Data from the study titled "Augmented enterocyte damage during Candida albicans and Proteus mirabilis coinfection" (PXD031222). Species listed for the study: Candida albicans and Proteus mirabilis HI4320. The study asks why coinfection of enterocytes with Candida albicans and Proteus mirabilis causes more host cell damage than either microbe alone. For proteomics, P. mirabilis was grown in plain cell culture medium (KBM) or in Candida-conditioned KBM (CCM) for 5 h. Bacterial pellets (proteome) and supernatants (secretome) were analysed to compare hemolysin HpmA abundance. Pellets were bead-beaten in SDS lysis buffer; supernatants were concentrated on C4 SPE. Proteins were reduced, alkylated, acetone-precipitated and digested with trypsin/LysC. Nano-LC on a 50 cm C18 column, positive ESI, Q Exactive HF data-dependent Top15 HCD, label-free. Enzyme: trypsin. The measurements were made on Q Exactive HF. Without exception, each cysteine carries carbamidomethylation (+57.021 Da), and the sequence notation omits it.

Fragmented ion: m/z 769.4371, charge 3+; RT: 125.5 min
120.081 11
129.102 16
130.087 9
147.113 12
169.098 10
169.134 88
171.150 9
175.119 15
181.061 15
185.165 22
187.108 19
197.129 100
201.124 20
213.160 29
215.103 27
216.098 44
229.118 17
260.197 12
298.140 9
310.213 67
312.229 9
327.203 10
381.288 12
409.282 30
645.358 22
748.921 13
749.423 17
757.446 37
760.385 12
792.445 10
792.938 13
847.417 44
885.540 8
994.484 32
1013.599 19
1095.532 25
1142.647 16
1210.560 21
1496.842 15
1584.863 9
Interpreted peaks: {"147.113": "y1 +K", "260.197": "y2 +I", "757.446": "y7", "885.540": "y8 +K", "1013.599": "y10 +GA", "1142.647": "y11 +E", "1496.842": "y15", "748.921": "y15++", "216.098": "b2 +SQ", "129.102": "y1-H2O", "130.087": "y1-NH3", "298.140": "int. PAE", "310.213": "int. PVI", "312.229": "int. VIV", "409.282": "int. PVIV", "749.423": "y15++ 13C"}
What it could be:
#1 SQPVIVVSPSGIEGAKPAESLIK (90%)
Theoretical neutral mass: 2305.2893 Da
Error: +0.1 ppm
Protein: Rhodanese-like protein (PMI3182, B4F138)
Precursor neutral mass: 2305.289 Da
Order not fixed by the main ion series: S1-Q2, P3-S8, P9-I12, G14-A15, P17-L21
Probably co-isolated: VDLDTFSDEEVLR (2+), giving y1 175.119, b2 215.103, y5 645.358, y6 760.385, y7 847.417, y8 994.484, y9 1095.532, y10 1210.560